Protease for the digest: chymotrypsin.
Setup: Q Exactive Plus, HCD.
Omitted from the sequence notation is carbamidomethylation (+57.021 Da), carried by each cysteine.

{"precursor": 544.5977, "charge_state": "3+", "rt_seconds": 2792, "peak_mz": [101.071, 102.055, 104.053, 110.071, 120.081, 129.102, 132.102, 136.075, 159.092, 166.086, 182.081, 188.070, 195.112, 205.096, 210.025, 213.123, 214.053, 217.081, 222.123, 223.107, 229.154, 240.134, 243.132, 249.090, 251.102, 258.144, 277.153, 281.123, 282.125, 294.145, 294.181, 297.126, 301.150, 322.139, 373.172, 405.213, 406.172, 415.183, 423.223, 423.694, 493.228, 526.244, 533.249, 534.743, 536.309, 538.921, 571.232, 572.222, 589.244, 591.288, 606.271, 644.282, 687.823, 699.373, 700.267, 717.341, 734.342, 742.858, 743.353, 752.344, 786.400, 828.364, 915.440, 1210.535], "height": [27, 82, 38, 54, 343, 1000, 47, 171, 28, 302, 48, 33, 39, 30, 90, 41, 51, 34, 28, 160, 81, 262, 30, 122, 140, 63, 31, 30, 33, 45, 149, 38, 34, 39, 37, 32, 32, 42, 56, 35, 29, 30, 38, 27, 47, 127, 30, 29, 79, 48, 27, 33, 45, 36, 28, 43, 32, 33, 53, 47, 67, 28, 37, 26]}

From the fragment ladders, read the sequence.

Precursor at m/z 544.5977 and 3+, hence neutral mass 1630.771 Da.

y series, read from the C-terminus, beginning at water plus a proton (19.018):
y1 166.086: +147.068 = F
y2 294.181: +128.095 = K
y3 423.223: +129.042 = E
y4 536.309: +113.086 = L/I
y5 699.373: +163.064 = Y
y6 786.400: +87.027 = S
y7 915.440: +129.040 = E
Spacing between the final y ion and MH+: 716.34 = an unresolved gap

b series read N-terminus first; origin at a proton (1.007):
b2 258.144: +257.137 = a gap consistent with E + K, or R + T
b3 373.172: +115.028 = D
b5 589.244: +216.072 = a gap consistent with D + T, or E + S
b6 717.341: +128.097 = K

The steps fix <257.137>D<216.072>KESYLEKF, where a mass stands for residues that they leave open. Each L may be isoleucine.

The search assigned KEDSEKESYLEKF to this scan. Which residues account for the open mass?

KE weighs 257.138, for the gap of 257.137.
SE weighs 216.075, for the gap of 216.072.
The whole peptide comes to 1630.773 Da, against 1630.771 measured.

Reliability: 99%
Fragment ions: 102.06 imm. E | 120.08 imm. F | 136.08 imm. Y | 166.09 y1 | 217.08 SE internal | 223.11 SY-CO internal | 240.13 b2-H2O | 243.13 LE internal | 251.10 SY internal | 258.14 b2 | 277.15 y2-NH3 | 294.18 y2 | 373.17 b3 | 405.21 y3-H2O | 415.18 b7-NH3++ | 423.22 y3 | 423.69 b7++ | 493.23 ESYL internal | 536.31 y4 | 538.92 precursor-NH3+++ | 571.23 b5-H2O | 572.22 b5-NH3 | 589.24 b5 | 687.82 y11++ | 699.37 y5 | 717.34 b6 | 752.34 y12++ | 786.40 y6 | 828.36 b7-H2O | 915.44 y7